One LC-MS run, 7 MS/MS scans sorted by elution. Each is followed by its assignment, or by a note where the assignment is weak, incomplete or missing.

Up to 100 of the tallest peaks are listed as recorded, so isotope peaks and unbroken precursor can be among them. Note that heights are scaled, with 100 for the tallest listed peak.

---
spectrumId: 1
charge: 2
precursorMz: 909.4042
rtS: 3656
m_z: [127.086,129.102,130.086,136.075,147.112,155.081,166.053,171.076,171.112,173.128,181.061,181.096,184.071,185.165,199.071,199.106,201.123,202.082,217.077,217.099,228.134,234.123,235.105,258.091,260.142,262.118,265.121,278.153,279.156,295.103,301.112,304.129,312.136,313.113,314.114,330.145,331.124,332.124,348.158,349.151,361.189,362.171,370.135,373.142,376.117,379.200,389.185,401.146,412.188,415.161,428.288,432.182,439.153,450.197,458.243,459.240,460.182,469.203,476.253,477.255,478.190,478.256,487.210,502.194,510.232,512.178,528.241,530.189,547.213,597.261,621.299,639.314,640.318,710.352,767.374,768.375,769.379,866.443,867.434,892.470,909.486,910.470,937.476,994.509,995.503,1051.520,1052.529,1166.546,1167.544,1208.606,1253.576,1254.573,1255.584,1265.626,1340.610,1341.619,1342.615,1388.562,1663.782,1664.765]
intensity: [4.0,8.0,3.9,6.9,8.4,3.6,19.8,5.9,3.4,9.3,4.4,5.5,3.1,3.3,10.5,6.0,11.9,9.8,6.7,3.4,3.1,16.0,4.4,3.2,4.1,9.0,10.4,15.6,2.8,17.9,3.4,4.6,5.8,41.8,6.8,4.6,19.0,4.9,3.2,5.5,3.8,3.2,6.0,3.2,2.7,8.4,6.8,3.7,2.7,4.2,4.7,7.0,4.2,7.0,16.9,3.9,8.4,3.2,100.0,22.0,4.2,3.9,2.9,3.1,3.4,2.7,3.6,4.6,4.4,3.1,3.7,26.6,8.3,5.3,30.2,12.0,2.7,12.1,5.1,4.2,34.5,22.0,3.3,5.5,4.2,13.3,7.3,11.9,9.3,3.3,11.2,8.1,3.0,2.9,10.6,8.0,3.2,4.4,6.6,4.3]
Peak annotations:
ion	m/z
y1	147.112
y2	278.153
y3	379.200
y4	476.253
y5	639.314
y6	710.352
y7	767.374
y8	866.443
y9	937.476
y10	994.509
y11	1051.520
y12	1166.546
y13	1253.576
y14	1340.610
b3	331.124
b4	478.190
y1-H2O	129.102
y1-NH3	130.086
y2-H2O	260.142
y3-H2O	361.189
y3-NH3	362.171
y4-H2O	458.243
y5-H2O	621.299
b2-H2O	199.071
b3-H2O	313.113
b4-H2O	460.182
b5-H2O	547.213
a4	450.197
internal AV	171.112
internal PT-H2O	181.096
internal SN-H2O	184.071
internal PT	199.106
internal SN	202.082
internal GAV	228.134
internal NF-CO	234.123
internal FS	235.105
internal NF	262.118
internal N(+0.98)GGA	301.112
internal PTM-H2O	312.136
internal PTM	330.145
internal SNF	349.151
immonium Y	136.075
y2 iso1	279.156
b3-H2O iso1	314.114
y4 iso1	477.255
y4 iso2	478.256
y5 iso1	640.318
y7 iso1	768.375
y7 iso2	769.379
y11 iso1	1052.529
y12 iso1	1167.544
y13 iso1	1254.573
y13 iso2	1255.584
y14 iso1	1341.619
y14 iso2	1342.615
Sequences that fit:
#1 ESNFSSN(+0.98)GGAVGAYPTMK 0.99

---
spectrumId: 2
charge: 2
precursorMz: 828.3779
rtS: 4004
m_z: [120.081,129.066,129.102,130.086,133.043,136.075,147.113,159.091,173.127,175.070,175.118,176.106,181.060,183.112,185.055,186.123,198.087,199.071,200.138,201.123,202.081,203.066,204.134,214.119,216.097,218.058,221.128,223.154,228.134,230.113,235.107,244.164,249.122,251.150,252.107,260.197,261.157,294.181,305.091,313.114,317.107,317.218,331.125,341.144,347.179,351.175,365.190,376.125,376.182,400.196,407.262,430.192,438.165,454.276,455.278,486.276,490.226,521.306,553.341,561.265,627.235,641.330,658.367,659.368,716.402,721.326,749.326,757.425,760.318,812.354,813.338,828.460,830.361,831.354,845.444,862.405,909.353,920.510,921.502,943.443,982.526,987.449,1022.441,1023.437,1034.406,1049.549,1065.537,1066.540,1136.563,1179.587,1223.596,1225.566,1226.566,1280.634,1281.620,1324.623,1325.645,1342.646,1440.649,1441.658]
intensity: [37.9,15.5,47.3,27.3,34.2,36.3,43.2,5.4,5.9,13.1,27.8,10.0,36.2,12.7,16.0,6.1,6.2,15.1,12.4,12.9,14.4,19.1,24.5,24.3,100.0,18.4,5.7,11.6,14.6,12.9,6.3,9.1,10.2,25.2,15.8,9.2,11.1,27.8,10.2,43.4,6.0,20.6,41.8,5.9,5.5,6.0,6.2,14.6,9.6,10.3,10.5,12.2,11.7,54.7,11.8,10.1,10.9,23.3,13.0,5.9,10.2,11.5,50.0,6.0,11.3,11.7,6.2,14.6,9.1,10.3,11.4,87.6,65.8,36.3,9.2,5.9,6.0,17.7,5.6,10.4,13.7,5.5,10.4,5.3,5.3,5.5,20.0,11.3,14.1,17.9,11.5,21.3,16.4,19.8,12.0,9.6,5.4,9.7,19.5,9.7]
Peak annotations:
ion	m/z
y1	147.113
y2	204.134
y3	317.218
y4	454.276
y5	553.341
y6	716.402
y7	845.444
y9	1065.537
y10	1225.566
y11	1324.623
b2	203.066
b3	331.125
b4	430.192
y1-H2O	129.102
y1-NH3	130.086
y2-H2O	186.123
b2-H2O	185.055
b3-H2O	313.114
a2	175.070
internal YVH	400.196
immonium C(cam)	133.043
immonium Y	136.075
y4 iso1	455.278
y9 iso1	1066.540
y10 iso1	1226.566
Sequences that fit:
#1 DSQVC(+57.02)GYEYVHLGK with an M+1 precursor 0.99

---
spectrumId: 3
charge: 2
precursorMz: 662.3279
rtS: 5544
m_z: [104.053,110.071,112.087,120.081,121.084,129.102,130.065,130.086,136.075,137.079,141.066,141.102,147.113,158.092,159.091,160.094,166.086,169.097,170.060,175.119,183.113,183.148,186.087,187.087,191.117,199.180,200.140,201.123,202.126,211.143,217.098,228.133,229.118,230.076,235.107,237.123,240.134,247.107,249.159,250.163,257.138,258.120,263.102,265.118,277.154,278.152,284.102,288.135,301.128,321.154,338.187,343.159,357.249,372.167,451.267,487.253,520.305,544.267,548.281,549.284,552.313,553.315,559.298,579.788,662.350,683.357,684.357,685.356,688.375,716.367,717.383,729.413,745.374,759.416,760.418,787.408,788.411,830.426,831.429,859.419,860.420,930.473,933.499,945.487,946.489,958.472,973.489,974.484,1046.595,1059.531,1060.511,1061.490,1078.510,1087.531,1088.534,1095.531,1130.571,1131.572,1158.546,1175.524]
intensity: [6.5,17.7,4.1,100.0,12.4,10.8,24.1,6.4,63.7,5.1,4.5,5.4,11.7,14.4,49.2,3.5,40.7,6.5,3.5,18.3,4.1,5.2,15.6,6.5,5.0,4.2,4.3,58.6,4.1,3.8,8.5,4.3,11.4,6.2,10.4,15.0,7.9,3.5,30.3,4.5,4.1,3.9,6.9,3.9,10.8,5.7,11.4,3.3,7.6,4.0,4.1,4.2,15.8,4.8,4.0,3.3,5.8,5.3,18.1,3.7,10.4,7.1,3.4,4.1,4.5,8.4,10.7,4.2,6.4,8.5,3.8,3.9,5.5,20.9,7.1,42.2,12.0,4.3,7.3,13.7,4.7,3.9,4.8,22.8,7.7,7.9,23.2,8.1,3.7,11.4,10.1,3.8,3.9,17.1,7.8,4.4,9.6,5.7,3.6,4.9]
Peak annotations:
ion	m/z
y1	166.086
y2	237.123
y9	1095.531
b2	229.118
b4	548.281
b6	716.367
b7	787.408
b8	973.489
b9	1087.531
b9²⁺	544.267
b10²⁺	579.788
y9-NH3	1078.510
a2	201.123
a6	688.375
a7	759.416
a8	945.487
a9	1059.531
internal PA-CO	141.102
internal NA-CO	158.092
internal PA	169.097
internal NA	186.087
internal PAA	240.134
internal IY-CO	249.159
internal IY	277.154
internal WN	301.128
internal AWN	372.167
immonium R-NH3	112.087
immonium F	120.081
immonium Y	136.075
immonium W	159.091
immonium F iso1	121.084
immonium Y iso1	137.079
immonium W iso1	160.094
a2 iso1	202.126
internal IY-CO iso1	250.163
b4 iso1	549.284
a7 iso1	760.418
b7 iso1	788.411
a8 iso1	946.489
b8 iso1	974.484
b9 iso1	1088.534
Sequences that fit:
#1 DIYRPAAWNAF 0.99
Cleavage: one end was not made by the enzyme

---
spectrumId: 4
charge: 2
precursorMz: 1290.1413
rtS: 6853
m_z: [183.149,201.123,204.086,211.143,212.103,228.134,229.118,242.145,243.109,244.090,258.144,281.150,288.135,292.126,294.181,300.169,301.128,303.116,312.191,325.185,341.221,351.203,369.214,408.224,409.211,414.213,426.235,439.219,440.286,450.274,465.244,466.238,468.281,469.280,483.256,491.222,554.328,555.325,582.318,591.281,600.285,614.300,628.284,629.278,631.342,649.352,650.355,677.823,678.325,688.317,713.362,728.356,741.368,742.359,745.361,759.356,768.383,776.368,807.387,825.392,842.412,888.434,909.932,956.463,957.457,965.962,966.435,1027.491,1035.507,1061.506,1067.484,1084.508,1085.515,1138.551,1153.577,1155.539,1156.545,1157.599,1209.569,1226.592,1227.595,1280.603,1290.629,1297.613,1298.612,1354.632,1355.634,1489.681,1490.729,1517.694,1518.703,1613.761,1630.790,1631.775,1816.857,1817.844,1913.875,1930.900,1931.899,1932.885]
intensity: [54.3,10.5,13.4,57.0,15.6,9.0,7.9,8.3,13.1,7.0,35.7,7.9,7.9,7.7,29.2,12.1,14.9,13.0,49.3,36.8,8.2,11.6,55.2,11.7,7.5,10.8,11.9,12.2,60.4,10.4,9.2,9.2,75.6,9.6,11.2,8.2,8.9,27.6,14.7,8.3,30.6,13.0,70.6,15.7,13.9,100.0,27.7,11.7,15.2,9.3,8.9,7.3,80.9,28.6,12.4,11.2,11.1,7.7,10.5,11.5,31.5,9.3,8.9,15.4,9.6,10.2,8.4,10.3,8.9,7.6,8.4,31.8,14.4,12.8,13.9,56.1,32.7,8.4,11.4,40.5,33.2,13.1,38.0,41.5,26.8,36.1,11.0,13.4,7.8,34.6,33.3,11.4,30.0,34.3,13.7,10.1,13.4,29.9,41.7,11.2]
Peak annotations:
ion	m/z
y2	281.150
y4	439.219
y6	649.352
b4	491.222
b5	628.284
b6	741.368
b7	842.412
b8	956.463
b9	1084.508
b10	1155.539
b11	1226.592
b12	1297.613
b13	1354.632
b13²⁺	677.823
b14	1517.694
b14²⁺	759.356
b15	1630.790
b16	1816.857
b17	1930.900
b17²⁺	965.962
y6-H2O	631.342
b7-NH3	825.392
b9-NH3	1067.484
b11-NH3	1209.569
b12-NH3	1280.603
b15-NH3	1613.761
b15-NH3²⁺	807.387
b17-NH3	1913.875
a5	600.285
internal TGV	258.144
internal AGY	292.126
internal PLT-H2O	294.181
internal PLT	312.191
internal NPL	325.185
internal PLTG	369.214
internal LWN	414.213
internal NPLT	426.235
internal HITN	466.238
internal PLTGV	468.281
internal PLTGV iso1	469.280
y6 iso1	650.355
b13²⁺ iso1	678.325
b9 iso1	1085.515
b10 iso1	1156.545
b11 iso1	1227.595
b12 iso1	1298.612
b13 iso1	1355.634
b14 iso1	1518.703
b17 iso1	1931.899
b17 iso2	1932.885
Sequences that fit:
#1 FTNQHITNQAAAGYLWNPLTGVY 0.99
Cleavage: one end was not made by the enzyme

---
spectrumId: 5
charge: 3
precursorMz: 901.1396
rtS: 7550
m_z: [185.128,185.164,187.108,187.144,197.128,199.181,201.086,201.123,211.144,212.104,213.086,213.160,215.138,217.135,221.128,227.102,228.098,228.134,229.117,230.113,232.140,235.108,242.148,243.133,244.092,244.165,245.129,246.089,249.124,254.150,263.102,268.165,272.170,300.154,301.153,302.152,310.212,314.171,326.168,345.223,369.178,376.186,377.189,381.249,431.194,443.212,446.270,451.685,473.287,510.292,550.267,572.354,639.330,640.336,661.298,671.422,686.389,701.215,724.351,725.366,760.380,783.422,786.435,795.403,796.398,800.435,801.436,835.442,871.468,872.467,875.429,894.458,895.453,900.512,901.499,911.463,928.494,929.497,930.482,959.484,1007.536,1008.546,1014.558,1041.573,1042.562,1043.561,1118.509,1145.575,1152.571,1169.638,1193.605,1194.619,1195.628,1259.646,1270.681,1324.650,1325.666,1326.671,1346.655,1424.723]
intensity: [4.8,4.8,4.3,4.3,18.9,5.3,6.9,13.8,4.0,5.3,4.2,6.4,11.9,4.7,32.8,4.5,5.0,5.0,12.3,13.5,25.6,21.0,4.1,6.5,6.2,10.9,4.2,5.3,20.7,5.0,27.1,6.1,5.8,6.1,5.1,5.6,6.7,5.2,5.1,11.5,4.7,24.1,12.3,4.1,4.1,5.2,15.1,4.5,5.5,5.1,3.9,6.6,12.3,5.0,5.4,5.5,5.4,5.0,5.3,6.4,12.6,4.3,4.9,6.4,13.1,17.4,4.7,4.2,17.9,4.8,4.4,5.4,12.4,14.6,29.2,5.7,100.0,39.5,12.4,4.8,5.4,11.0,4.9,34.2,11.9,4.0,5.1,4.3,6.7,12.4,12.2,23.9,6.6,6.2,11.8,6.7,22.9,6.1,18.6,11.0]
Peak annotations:
ion	m/z
y2	232.140
y3	345.223
y4	473.287
y5	572.354
y6	686.389
y7	800.435
y8	871.468
y9	928.494
y10	1041.573
y11	1169.638
y12	1270.681
b2	249.124
b5	550.267
b8	875.429
y9-NH3	911.463
b6-H2O	661.298
a2	221.128
internal LGA	242.148
internal GLE	300.154
internal MGL	302.152
internal PVL	310.212
internal LAE	314.171
internal EPV	326.168
internal PVLA	381.249
internal MGLE	431.194
internal LAEE	443.212
internal PVLAE	510.292
internal PVLAEE	639.330
internal PVLAEE iso1	640.336
y7 iso1	801.436
y8 iso1	872.467
y9 iso1	929.497
Sequences that fit:
#1 TFMGLEPVLAEELTQLGANNVQIGR with an M+1 precursor 0.99

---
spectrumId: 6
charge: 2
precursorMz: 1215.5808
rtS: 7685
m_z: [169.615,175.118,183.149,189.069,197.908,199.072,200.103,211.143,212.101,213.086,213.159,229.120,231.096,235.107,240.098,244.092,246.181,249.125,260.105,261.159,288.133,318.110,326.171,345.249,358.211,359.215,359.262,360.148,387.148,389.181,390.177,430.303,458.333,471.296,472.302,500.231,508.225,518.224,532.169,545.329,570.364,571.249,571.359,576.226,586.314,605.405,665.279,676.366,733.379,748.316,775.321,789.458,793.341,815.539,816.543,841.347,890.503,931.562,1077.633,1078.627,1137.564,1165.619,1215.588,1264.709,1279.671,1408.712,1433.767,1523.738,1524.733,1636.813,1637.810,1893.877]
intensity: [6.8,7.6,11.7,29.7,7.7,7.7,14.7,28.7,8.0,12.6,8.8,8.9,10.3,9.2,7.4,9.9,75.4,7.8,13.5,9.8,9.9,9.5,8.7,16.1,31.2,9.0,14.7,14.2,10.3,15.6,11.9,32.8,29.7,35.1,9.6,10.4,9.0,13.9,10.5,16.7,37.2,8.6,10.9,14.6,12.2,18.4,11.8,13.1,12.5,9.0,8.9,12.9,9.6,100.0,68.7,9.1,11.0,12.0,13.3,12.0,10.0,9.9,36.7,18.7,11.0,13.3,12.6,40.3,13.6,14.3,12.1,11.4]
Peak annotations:
ion	m/z
y2	246.181
y3	345.249
y4	458.333
y5	605.405
y7	815.539
y9	1077.633
b2	189.069
b3	260.105
internal DPL	326.171
internal PLF	358.211
internal PLFL	471.296
internal PLFLV	570.364
internal PLF iso1	359.215
internal PLFL iso1	472.302
y7 iso1	816.543
y9 iso1	1078.627
Sequences that fit:
#1 GMAQGM(+15.99)DTEDLWFDPLFLVVK with an M+2 precursor 0.75
#2 GMAQ(+0.98)GM(+15.99)DTEDLWFDPLFLVVK with an M+1 precursor 0.10
A deamidated peptide is hard to tell from a heavier isotope of the unmodified one.

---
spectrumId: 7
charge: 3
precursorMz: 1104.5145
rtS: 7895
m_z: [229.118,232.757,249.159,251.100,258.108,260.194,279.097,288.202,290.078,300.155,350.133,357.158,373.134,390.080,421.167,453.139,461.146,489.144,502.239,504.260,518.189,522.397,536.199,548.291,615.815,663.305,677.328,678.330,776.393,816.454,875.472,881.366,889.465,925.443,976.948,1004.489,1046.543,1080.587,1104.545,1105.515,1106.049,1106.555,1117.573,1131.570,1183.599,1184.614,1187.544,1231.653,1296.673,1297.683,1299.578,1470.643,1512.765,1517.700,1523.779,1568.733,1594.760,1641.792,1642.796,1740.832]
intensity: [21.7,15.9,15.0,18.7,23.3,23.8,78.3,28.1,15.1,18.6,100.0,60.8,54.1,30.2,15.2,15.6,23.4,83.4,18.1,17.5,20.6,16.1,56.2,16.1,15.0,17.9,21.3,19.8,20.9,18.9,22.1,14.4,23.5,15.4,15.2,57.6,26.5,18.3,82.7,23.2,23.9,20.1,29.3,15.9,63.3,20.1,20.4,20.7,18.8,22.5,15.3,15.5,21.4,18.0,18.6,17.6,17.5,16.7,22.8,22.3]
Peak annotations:
ion	m/z
y2	260.194
y4	504.260
y7	816.454
y9	1046.543
y10	1183.599
y11	1296.673
y13	1512.765
y14	1641.792
y15	1740.832
b2	279.097
b3	350.133
b4	421.167
b5	536.199
b5-H2O	518.189
a2	251.100
internal DAA	258.108
internal C(+57.02)PV	357.158
internal YEC(+57.02)	453.139
y11 iso1	1297.683
y14 iso1	1642.796
Sequences that fit:
#1 YDAADIYEC(+57.02)PVC(+57.02)IVESEIHMVQALEDIK with an M+1 precursor 0.90

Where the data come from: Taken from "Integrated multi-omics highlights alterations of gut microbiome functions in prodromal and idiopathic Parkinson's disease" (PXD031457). Experimental condition: organism: human gut metagenome; material: feces. The digesting enzyme was trypsin. Tandem mass spectra were obtained on Q Exactive HF.